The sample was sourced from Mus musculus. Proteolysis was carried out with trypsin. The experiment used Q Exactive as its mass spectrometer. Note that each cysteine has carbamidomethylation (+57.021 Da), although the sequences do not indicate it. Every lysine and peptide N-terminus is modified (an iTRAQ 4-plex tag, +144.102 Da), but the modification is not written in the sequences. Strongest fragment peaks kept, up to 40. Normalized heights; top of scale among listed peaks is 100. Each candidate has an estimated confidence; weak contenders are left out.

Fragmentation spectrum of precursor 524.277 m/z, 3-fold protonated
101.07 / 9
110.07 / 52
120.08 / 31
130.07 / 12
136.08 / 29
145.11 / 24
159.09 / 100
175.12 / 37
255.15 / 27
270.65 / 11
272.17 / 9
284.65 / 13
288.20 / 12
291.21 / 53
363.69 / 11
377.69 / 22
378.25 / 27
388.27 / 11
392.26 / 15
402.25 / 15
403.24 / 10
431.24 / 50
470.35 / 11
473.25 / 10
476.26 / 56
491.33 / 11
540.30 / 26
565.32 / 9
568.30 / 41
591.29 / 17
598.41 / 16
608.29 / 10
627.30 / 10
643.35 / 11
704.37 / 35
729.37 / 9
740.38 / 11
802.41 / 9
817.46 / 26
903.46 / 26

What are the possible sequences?
SAQHWLLDGFPR, probability 0.99

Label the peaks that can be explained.
- 101.07: Q immonium
- 110.07: H immonium
- 120.08: F immonium
- 145.11: intact tag
- 159.09: W immonium
- 175.12: y1
- 255.15: y2-NH3
- 272.17: y2
- 284.65: b4++
- 377.69: b5++
- 403.24: a3
- 431.24: b3
- 476.26: y4
- 540.30: a4
- 568.30: b4
- 591.29: y5
- 704.37: y6
- 817.46: y7

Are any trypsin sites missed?
No missed sites.

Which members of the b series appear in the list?
b3, b4 and b5.

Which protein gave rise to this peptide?
Adenylate kinase 4, mitochondrial (Ak4, Q9WUR9), residues 81 to 92.

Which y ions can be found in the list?
y1, y2, y4, y5, y6 and y7.